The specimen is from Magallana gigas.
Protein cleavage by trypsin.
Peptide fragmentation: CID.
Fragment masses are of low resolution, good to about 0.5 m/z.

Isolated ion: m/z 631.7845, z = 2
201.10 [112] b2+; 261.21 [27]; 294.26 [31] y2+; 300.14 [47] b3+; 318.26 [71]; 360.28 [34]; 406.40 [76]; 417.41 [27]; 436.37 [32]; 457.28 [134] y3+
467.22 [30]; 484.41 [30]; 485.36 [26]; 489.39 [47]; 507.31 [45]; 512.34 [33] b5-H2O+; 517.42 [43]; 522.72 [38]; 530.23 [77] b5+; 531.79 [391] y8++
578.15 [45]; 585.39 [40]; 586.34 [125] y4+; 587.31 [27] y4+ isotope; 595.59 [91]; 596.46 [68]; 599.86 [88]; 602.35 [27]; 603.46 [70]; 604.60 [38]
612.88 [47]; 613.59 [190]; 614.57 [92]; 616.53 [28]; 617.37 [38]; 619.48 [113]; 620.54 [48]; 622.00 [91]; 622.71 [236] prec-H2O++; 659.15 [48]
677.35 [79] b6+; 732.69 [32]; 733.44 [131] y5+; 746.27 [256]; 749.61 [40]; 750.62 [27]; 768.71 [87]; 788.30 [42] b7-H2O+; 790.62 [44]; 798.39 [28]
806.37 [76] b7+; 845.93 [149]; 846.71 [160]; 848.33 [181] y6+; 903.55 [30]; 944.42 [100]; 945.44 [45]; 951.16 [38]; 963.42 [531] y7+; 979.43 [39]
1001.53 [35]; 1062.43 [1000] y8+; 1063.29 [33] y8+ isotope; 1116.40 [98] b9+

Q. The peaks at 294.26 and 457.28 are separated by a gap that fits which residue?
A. The two peaks differ by 163.02; this matches tyrosine (Y), residue mass 163.06.

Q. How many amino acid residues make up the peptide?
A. 10 residues in total.

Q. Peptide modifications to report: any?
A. Yes, the peptide carries oxidation on M9.

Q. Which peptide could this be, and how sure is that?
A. SIVDDFEYM(+15.99)K, probability 0.99